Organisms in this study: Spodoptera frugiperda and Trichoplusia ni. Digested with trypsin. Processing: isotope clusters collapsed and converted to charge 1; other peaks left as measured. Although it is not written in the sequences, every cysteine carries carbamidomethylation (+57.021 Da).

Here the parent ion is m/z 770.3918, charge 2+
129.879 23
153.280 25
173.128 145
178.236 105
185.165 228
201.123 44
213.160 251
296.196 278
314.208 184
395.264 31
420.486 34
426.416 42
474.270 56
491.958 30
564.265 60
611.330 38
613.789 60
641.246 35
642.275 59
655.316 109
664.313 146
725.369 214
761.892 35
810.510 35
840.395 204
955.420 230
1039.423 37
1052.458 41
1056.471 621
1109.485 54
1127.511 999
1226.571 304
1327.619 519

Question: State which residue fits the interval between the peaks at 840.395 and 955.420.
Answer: The separation is 115.025, consistent with aspartate (D) at residue mass 115.027.

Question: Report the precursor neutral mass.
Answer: 1538.769 Da, the result of (m/z minus 1.00728) times 2.

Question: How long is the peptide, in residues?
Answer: 14 residues.

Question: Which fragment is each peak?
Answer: y_4 = 474.270 | y_5 +H = 611.330 | y_6 +N = 725.369 | y_7 +D = 840.395 | y_8 +D = 955.420 | y_9 +T = 1056.471 | y_10 +A = 1127.511 | y_10++ = 564.265 | y_11 +V = 1226.571 | y_11++ = 613.789 | y_12 +T = 1327.619 | y_12++ = 664.313 | b_2 +VL = 213.160 | b_3 +T = 314.208 | y_10-H2O = 1109.485 | y_12-H2O++ = 655.316 | b_3-H2O = 296.196 | b_4-H2O = 395.264 | a_2 = 185.165 | precursor-NH3++ = 761.892 | int(TV-CO) = 173.128 | int(TV) = 201.123

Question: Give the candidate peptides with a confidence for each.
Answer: VLTVATDDNHGLER - high

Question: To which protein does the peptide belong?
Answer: procollagen-lysine 5-dioxygenase (LOC113495745, A0A7E5VQ53, Trichoplusia ni), residues 54 to 67.

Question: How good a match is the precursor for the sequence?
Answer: +0.1 ppm, based on a calculated m/z of 770.3917.

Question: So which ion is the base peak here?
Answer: m/z 1127.511 is labelled y_10, which refers to the last 10 residues (ATDDNHGLER), charge 1+.